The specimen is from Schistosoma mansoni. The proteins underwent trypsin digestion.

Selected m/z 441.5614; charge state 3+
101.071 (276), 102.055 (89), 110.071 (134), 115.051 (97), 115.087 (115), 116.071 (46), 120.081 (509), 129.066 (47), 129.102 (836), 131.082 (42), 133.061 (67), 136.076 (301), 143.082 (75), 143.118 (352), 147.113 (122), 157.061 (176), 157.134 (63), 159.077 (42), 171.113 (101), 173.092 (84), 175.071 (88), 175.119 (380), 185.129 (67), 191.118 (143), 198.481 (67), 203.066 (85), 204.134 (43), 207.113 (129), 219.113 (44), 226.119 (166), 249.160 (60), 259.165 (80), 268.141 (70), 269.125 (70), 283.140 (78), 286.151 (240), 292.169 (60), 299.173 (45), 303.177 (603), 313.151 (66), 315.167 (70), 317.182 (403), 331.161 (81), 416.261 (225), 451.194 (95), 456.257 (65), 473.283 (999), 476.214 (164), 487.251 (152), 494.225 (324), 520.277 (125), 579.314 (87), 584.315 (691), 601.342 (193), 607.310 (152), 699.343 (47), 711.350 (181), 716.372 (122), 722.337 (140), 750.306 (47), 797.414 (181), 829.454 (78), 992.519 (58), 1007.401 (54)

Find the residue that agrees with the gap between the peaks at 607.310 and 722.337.
With a residue mass of 115.027, aspartate (D) matches the gap of 115.027.

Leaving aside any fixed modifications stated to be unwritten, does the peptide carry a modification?
No modification to report.

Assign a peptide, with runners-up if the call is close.
  SDKYLDQGIQR, 99%

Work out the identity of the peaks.
175.119 is y1; 303.177 is y2; 416.261 is y3; 473.283 is y4; 601.342 is y5; 716.372 is y6; 829.454 is y7; 992.519 is y8; 203.066 is b2; 331.161 is b3; 494.225 is b4; 607.310 is b5; 722.337 is b6; 286.151 is y2-NH3; 456.257 is y4-NH3; 584.315 is y5-NH3; 699.343 is y6-NH3; 313.151 is b3-H2O; 476.214 is b4-H2O; 175.071 is a2; 579.314 is a5; 143.118 is int. GI-CO; 171.113 is int. GI; 299.173 is int. QGI; 520.277 is int. DKYL; 101.071 is immonium Q; 136.076 is immonium Y

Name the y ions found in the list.
y1, y2, y3, y4, y5, y6, y7 and y8.

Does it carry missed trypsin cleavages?
After K3; 1 in total.

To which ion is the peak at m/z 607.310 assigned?
m/z 607.310 is identified as b5, representing the first 5 residues (SDKYL), charge 1+.

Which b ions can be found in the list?
b2, b3, b4, b5 and b6.